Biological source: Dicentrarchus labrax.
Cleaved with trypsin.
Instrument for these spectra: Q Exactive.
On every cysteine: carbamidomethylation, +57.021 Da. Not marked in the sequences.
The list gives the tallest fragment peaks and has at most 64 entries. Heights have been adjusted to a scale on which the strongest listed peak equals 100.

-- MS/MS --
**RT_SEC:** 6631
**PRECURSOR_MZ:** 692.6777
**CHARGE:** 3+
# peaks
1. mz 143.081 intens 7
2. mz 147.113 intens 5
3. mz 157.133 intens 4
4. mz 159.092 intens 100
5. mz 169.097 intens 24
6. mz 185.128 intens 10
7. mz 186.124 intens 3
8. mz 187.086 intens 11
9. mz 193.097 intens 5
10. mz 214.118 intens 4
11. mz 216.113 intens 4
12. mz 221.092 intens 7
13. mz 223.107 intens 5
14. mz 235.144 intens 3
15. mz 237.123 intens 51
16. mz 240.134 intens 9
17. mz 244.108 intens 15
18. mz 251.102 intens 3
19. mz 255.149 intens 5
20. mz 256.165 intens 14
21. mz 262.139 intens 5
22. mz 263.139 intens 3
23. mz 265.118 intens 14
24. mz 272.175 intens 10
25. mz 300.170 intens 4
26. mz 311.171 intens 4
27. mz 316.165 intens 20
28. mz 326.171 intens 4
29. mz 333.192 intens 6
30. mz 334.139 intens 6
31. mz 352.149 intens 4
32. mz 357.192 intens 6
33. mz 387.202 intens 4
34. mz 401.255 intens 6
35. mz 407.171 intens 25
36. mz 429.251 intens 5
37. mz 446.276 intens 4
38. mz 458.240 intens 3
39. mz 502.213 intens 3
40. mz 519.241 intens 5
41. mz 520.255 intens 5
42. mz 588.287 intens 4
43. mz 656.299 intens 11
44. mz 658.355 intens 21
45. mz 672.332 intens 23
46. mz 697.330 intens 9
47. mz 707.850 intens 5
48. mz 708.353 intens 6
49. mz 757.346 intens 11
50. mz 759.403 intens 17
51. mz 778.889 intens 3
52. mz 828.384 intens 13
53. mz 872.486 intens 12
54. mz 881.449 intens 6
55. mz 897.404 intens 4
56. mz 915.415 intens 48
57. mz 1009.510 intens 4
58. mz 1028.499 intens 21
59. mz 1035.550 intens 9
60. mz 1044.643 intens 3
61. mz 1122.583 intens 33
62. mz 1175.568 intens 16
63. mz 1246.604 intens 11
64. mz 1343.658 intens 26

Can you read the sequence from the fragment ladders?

The precursor has m/z 692.6777 and charge 3+, which gives a neutral mass of 2075.011 Da.

y series, C-terminal end first, starting from the mass of water plus a proton (19.018):
y1 147.113: +128.095 = K
y2 262.139: +115.026 = D
y4 519.241: +257.102 = perhaps A + W, or C(+57.02) + P, or E + Q (order unknown)
y5 656.299: +137.058 = H
y6 757.346: +101.047 = T
y7 828.384: +71.038 = A
y8 915.415: +87.031 = S
y9 1028.499: +113.084 = L/I
y10 1175.568: +147.069 = F
y11 1246.604: +71.036 = A
y12 1343.658: +97.054 = P
From: last y ion; to: whole peptide (MH+); difference: 732.36 = an unresolved gap

b series, N-terminal end first, starting from the mass of a proton (1.007):
b2 221.092: +220.085 = perhaps G + Y (order unknown)
b3 407.171: +186.079 = W
b4 520.255: +113.084 = L/I

Given the precursor mass, the b ion at 520.255 and the y ion at 1343.658 break bonds that are 213.11 apart: perhaps G + R, or N + V (order unknown)

The steps fix {220.085}WL{213.11}PAFLSATH{257.102}DK, where a mass stands for residues that they leave open. Each L may be isoleucine.

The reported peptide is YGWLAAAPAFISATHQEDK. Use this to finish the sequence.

YG weighs 220.085, for the gap of 220.085.
AAA weighs 213.111, for the gap of 213.11.
QE weighs 257.101, for the gap of 257.102.
Calculated mass 2075.011 Da; observed 2075.011 Da.

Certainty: 99%
Fragment ions: 143.081 internal AA; 147.113 y1; 157.133 internal LA-CO; 159.092 Imm-W; 169.097 internal AP; 185.128 internal LA; 187.086 y3-H2O^2+; 193.097 a2; 214.118 internal AAA; 216.113 internal GW-CO; 221.092 b2; 240.134 internal AAP; 244.108 internal GW; 256.165 internal LAA; 262.139 y2; 272.175 internal WL-CO; 300.170 internal WL; 311.171 internal AAAP; 316.165 internal PAF; 357.192 internal GWL; 387.202 internal APAF; 407.171 b3; 429.251 internal PAFI; 502.213 y4-NH3; 519.241 y4; 520.255 b4; 588.287 y10^2+; 656.299 y5; 672.332 y12^2+; 707.850 y13^2+; 708.353 y13^2+ iso1; 757.346 y6; 778.889 y15^2+; 828.384 y7; 897.404 y8-H2O; 915.415 y8; 1028.499 y9; 1175.568 y10; 1246.604 y11; 1343.658 y12